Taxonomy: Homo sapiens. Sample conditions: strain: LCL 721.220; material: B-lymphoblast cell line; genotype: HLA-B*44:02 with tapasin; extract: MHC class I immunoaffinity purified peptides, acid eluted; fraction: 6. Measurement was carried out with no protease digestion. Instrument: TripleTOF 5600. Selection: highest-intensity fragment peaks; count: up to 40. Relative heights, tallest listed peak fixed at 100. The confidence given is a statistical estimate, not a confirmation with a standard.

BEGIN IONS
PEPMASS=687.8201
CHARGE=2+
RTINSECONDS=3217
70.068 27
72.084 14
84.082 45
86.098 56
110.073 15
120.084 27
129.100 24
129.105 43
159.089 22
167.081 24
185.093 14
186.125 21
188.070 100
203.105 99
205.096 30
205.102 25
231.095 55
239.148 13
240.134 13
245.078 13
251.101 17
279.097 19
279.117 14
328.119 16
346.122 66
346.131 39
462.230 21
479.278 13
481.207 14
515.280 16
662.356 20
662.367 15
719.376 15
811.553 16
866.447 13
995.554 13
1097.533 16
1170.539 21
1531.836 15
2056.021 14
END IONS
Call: TEDYFGKESLW
Estimated confidence: almost certain
Calculated mass: 1373.6139 Da
Error: +8.5 ppm
Explained intensity: 45%
Bond coverage: 6 of 10
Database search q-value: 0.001
Source protein: Breast cancer type 2 susceptibility protein (BRCA2, P51587)
Position in protein: 2564-2574
Organism: Homo sapiens
Measured neutral mass: 1373.626 Da
Fragment assignments: 84.082 -> immonium K-NH3 | 86.098 -> immonium L/I | 120.084 -> immonium F | 159.089 -> immonium W | 203.105 -> a2 | 205.096 -> y1 | 231.095 -> b2 | 328.119 -> b3-H2O | 346.122 -> b3 | 662.356 -> y5 | 719.376 -> y6 | 866.447 -> y7 | 1170.539 -> b10